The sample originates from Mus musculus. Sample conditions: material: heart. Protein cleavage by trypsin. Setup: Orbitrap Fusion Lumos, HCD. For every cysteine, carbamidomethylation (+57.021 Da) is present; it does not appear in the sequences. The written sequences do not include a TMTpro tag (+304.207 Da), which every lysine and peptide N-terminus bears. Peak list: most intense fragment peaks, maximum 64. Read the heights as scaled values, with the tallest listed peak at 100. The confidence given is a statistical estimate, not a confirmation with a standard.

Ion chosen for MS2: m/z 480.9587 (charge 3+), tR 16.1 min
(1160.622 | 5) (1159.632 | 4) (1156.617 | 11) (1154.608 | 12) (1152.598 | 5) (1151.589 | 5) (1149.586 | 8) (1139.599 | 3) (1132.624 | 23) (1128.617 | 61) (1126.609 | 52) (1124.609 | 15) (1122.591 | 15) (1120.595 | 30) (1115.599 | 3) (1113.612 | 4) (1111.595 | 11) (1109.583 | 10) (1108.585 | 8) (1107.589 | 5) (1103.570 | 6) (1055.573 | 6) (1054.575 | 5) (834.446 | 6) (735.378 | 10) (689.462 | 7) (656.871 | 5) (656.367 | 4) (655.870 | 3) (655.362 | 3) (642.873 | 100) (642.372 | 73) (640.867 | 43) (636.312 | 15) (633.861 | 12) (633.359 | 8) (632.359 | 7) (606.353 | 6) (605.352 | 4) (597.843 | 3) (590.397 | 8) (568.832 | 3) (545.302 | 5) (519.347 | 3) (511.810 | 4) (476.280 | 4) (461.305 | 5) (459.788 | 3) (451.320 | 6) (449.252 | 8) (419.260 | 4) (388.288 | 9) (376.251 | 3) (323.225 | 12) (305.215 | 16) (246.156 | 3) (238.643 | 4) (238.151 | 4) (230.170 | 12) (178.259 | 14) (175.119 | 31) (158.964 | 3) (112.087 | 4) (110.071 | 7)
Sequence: NGCVVKR
Certainty: 90%
PTMs: only the fixed ones
Formula: C49[13C]14H111N15[15N]4O16S
Calculated monoisotopic mass: 1439.8528 Da
Matched intensity: 14%
Residues whose order the peaks leave open: none
Annotated peaks: 175.12 [y_1+], 305.22 [cleaved tag], 636.31 [b_3+], 735.38 [b_4+], 590.40 [y_2-NH3+], 689.46 [y_3-NH3+], 834.45 [b_5+], 476.28 [b_2+], 511.81 [y_6++], 112.09 [immonium R-NH3], 419.26 [b_1+]